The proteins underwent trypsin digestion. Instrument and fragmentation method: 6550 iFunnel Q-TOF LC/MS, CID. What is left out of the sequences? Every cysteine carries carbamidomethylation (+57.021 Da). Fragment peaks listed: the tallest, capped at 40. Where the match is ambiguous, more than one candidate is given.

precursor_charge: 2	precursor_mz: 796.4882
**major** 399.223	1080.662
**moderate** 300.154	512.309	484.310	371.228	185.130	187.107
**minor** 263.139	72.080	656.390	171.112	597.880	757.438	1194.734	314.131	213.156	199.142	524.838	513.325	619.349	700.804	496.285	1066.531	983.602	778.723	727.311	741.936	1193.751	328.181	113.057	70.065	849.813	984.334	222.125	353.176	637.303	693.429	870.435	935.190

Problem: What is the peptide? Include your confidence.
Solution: AIDVIPLLTPAVLEK, 99%

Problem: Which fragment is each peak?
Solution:
399.223	b_4
1080.662	y_10
300.154	b_3
512.309	b_5
484.310	a_5
371.228	y_3-H2O
185.130	b_2
72.080	immonium V
656.390	y_6
171.112	internal-AV
757.438	y_7
983.602	y_9
1193.751	y_11
70.065	immonium P

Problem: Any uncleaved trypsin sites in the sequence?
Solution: There are none.

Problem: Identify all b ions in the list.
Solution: b2, b3, b4 and b5.

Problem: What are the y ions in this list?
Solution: y6, y7, y9, y10 and y11.